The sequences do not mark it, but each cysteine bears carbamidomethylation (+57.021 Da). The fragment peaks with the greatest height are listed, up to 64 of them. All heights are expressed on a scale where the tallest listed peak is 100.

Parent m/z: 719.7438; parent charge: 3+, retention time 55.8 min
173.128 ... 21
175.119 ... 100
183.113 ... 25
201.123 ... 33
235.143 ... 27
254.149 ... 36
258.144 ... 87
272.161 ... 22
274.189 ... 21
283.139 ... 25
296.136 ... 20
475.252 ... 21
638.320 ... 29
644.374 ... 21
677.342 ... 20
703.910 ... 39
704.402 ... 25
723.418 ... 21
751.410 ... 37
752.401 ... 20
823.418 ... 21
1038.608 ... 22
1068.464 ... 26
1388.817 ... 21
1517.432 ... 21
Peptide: LSAATGHLPAPVAVIDREALR - 90%
PTMs: none
Formula: C95H161N29O28
Mass error: +1.4 ppm
Intensity explained: 56%
Bond coverage: 6 of 20
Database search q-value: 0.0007
Measured neutral mass: 2156.210 Da
Order not shown by the fragments: L1-S2, A4-H7, P9-D16, R17-L20
Fragment ions: 173.128: a2, 175.119: y1, 183.113: b2-H2O, 201.123: b2, 254.149: b3-H2O, 272.161: b3, 296.136: internal-TGH, 638.320: b7, 644.374: y5, 703.910: y13^2+, 723.418: a8, 751.410: b8, 1388.817: y13-H2O

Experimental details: Organism(s): Microbacterium sp. Experimental condition: strain: HG3. The digesting enzyme was trypsin. Run on Q Exactive HF.